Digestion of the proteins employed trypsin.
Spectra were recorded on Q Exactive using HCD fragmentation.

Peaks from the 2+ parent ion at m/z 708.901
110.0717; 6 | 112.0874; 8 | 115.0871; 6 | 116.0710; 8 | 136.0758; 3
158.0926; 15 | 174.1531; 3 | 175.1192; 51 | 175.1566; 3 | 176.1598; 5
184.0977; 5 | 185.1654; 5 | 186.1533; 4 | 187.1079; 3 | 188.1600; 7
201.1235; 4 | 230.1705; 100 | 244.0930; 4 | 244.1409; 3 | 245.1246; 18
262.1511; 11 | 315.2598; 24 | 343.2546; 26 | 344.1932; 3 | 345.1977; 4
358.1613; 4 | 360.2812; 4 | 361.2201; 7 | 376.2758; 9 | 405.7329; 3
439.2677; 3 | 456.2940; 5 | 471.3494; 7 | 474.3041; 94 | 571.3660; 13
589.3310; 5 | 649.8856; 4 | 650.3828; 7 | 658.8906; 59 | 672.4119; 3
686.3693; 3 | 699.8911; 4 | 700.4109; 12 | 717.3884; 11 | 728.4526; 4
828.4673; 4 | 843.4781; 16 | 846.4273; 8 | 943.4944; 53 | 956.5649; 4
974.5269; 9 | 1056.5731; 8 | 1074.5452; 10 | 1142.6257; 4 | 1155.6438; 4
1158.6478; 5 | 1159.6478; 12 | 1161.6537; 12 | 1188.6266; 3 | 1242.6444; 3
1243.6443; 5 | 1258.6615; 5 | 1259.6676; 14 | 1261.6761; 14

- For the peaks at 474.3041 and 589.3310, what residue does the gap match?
  That is a gap of 115.0269, so it matches aspartate (D) (residue mass 115.0269).

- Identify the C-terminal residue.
  Arginine (R).

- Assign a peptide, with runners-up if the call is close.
  [+229.1629]-IK[+100.0160]EQDLVSR
Estimated confidence: 90%

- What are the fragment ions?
  112.0874 imm(R-NH3) | 158.0926 y1-NH3 | 175.1192 y1 | 187.1079 int(VS) | 230.1705 tag ion | 244.0930 int(QD) | 244.1409 y2-H2O | 245.1246 y2-NH3 | 262.1511 y2 | 315.2598 a1 | 343.2546 b1 | 344.1932 y3-NH3 | 358.1613 int(K[+100.0160]E) | 361.2201 y3 | 405.7329 b4-H2O 2+ | 456.2940 y4-H2O | 474.3041 y4 | 571.3660 b2 | 589.3310 y5 | 672.4119 a3 | 699.8911 parent-H2O 2+ | 700.4109 b3 | 717.3884 y6 | 828.4673 b4 | 846.4273 y7 | 943.4944 b5 | 1056.5731 b6 | 1074.5452 y8 | 1155.6438 b7

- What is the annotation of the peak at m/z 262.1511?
  At m/z 262.1511 the ion is y2, which denotes the last 2 residues (SR), charge 1+.

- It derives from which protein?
  Titin (Ttn, A2ASS6), residues 621 to 629.